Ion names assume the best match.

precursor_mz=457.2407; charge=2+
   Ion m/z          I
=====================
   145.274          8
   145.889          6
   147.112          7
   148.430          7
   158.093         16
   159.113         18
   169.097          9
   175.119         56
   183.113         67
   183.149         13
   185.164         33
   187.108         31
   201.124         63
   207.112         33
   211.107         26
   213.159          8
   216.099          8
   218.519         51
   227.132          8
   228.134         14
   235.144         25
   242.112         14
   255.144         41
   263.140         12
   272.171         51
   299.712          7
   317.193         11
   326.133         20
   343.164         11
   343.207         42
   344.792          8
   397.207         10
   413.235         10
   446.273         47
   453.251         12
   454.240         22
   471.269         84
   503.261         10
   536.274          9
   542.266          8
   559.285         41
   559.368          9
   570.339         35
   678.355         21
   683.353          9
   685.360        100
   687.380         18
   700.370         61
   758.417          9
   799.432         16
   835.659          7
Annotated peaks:
685.360 y6
471.269 y4
201.124 a2
175.119 y1
272.171 y2
343.207 y3
255.144 y2-NH3
570.339 y5
211.107 b2-H2O
454.240 y4-NH3
326.133 b3-H2O
158.093 y1-NH3
228.134 int. VQ
169.097 int. AP
Best candidate: EVDVQAPR, probability 99%
Mods: none; Elemental formula: C38H64N12O14; Calculated monoisotopic mass: 912.4665 Da; Precursor error: +0.4 ppm; Intensity explained: 46%; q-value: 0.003; Species: Homo sapiens; Peptide ends: one end was not made by the enzyme; Residues the ladder does not order: E1-V2

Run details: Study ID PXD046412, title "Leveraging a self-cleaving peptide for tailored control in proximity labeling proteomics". The origin of the sample is Homo sapiens. Experimental condition: material: cells; extract: streptavidin pull-down of biotinylated proteins. Digestion: trypsin. Instrument = Q Exactive HF. Multiply charged fragments may be listed at their singly charged m/z, since the data were charge-deconvoluted.